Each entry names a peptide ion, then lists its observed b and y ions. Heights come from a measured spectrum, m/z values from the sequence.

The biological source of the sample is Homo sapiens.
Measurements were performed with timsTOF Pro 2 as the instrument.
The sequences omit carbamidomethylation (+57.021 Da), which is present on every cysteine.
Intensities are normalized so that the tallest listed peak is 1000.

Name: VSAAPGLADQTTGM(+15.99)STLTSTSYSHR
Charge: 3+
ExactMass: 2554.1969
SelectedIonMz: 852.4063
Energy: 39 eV
data:
  1114.018: 1000  # y21 2+
  419.196: 931  # y7 2+
  938.433: 854  # y8
  649.305: 828  # y5
  329.182: 793  # b4
  596.340: 729  # b7
  1185.056: 564  # y23 2+
  750.353: 535  # y6
  312.178: 530  # y2
  944.921: 526  # y17 2+
  258.145: 521  # b3
  980.439: 513  # y18 2+
  667.377: 491  # b8
  887.407: 466  # y16 2+
  837.385: 444  # y7
  1152.564: 427  # y10
  1149.537: 405  # y22 2+
  399.210: 396  # y3
  1112.558: 388  # b12
  562.273: 362  # y4
  483.256: 354  # b6
  1065.492: 349  # y20 2+
  1036.981: 328  # y19 2+
  1443.653: 207  # y13

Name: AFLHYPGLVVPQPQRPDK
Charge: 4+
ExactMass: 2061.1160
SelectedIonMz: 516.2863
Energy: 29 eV
data:
  965.516: 1000  # y8
  483.262: 880  # y8 2+
  740.405: 630  # y6
  515.294: 525  # y4
  549.311: 470  # b10 2+
  469.256: 420  # b4
  582.330: 405  # y10 2+
  868.464: 380  # y7
  899.477: 370  # b8
  632.319: 260  # b5

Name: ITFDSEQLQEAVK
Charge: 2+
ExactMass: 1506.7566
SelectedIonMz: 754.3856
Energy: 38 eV
data:
  687.404: 1000  # y6
  564.266: 871  # b5
  477.234: 750  # b4
  574.320: 661  # y5
  815.462: 634  # y7
  317.218: 544  # y3
  362.207: 522  # b3
  944.505: 455  # y8
  446.261: 447  # y4
  821.368: 433  # b7
  1293.632: 406  # y11
  1146.564: 326  # y10
  693.309: 299  # b6
  1031.537: 241  # y9

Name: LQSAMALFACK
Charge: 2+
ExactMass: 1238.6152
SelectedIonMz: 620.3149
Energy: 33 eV
data:
  998.480: 1000  # y9
  638.333: 983  # y5
  531.260: 654  # b5
  709.370: 503  # y6
  525.249: 474  # y4
  329.182: 409  # b3
  911.448: 312  # y8
  378.181: 226  # y3
  840.411: 226  # y7
  307.143: 29  # y2

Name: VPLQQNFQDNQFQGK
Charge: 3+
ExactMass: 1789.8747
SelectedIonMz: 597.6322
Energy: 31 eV
data:
  680.373: 1000  # b6
  836.390: 562  # y7
  566.330: 484  # b5
  479.261: 387  # y4
  827.441: 254  # b7
  964.448: 184  # y8
  332.193: 175  # y3
  438.271: 175  # b4
  607.320: 159  # y5
  556.262: 143  # y9 2+
  721.363: 143  # y6
  361.185: 123  # y6 2+
  418.698: 120  # y7 2+
  677.313: 101  # y11 2+
  1312.628: 72  # b11
  955.500: 69  # b8
  482.728: 67  # y8 2+
  846.410: 64  # y14 2+
  1184.569: 63  # b10
  613.283: 63  # y10 2+
  310.213: 56  # b3
  204.134: 56  # y2
  1111.517: 55  # y9
  741.342: 47  # y12 2+
  1070.526: 32  # b9
  304.164: 25  # y5 2+

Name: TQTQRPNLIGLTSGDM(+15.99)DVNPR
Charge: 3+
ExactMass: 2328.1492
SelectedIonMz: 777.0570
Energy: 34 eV
data:
  1006.426: 1000  # y9
  554.240: 719  # y10 2+
  503.717: 713  # y9 2+
  526.796: 692  # b9 2+
  919.394: 692  # y8
  662.373: 689  # b12 2+
  611.849: 661  # b11 2+
  470.254: 606  # b8 2+
  386.215: 593  # y3
  1107.474: 566  # y10
  1050.529: 527  # y19 2+
  555.307: 519  # b10 2+
  615.321: 498  # b5
  747.345: 488  # y6
  939.501: 433  # b8
  600.310: 431  # y5
  862.372: 423  # y7
  695.835: 365  # y13 2+
  272.172: 352  # y2
  639.293: 300  # y12 2+
  1052.585: 284  # b9
  610.782: 275  # y11 2+
  230.114: 237  # b2
  705.889: 224  # b13 2+
  1222.690: 212  # b11
  485.283: 206  # y4
  826.417: 206  # b7
  431.690: 192  # y7 2+
  331.161: 188  # b3
  857.925: 182  # y16 2+
  752.377: 169  # y14 2+
  460.201: 168  # y8 2+
  1277.579: 165  # y12
  791.913: 164  # b15 2+
  865.431: 161  # b16 2+
  413.712: 156  # b7 2+
  1109.606: 137  # b10
  1220.558: 136  # y11
  1390.663: 125  # y13
  1467.791: 123  # b14
  972.478: 122  # b18 2+
  734.399: 118  # b14 2+
  809.399: 107  # y15 2+
  1114.558: 107  # y20 2+
  1000.005: 104  # y18 2+
  1029.500: 92  # b19 2+
  459.220: 83  # b4
  712.374: 82  # b6
  1323.738: 79  # b12
  935.976: 77  # y17 2+
  1617.790: 75  # y15
  1582.818: 65  # b15
  922.944: 55  # b17 2+
  374.176: 53  # y6 2+

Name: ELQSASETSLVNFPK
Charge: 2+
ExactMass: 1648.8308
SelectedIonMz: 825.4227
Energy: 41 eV
data:
  244.166: 1000  # y2
  1192.621: 802  # y11
  458.225: 751  # b4
  616.294: 746  # b6
  905.509: 701  # y8
  371.193: 650  # b3
  804.461: 533  # y7
  1034.552: 533  # y9
  717.429: 513  # y6
  1279.653: 492  # y12
  604.345: 487  # y5
  505.277: 427  # y4
  1121.584: 355  # y10

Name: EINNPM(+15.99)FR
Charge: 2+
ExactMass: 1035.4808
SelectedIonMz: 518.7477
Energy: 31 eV
data:
  566.276: 1000  # y4
  469.223: 880  # y3
  322.187: 674  # y2
  907.445: 636  # y7
  794.361: 558  # y6
  680.318: 333  # y5
  568.273: 198  # b5
  862.376: 178  # b7

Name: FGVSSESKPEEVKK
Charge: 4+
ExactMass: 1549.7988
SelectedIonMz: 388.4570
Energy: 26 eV
data:
  580.812: 1000  # y10 2+
  624.328: 923  # y11 2+
  503.319: 630  # y4
  391.198: 601  # b4
  729.414: 471  # y6
  944.541: 418  # y8
  632.361: 389  # y5
  374.276: 255  # y3
  857.509: 226  # y7

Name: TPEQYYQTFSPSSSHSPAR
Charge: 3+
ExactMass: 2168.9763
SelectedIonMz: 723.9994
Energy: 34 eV
data:
  694.831: 1000  # y13 2+
  506.744: 943  # y10 2+
  782.336: 741  # b6
  619.272: 715  # b5
  328.150: 689  # b3
  463.228: 575  # y9 2+
  741.364: 554  # y7
  925.449: 523  # y9
  567.300: 430  # y5

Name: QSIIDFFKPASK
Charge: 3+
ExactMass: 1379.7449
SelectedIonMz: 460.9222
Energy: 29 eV
data:
  583.334: 1000  # y10 2+
  677.398: 978  # y6
  530.330: 761  # y5
  402.235: 733  # y4
  939.493: 700  # y8
  824.466: 617  # y7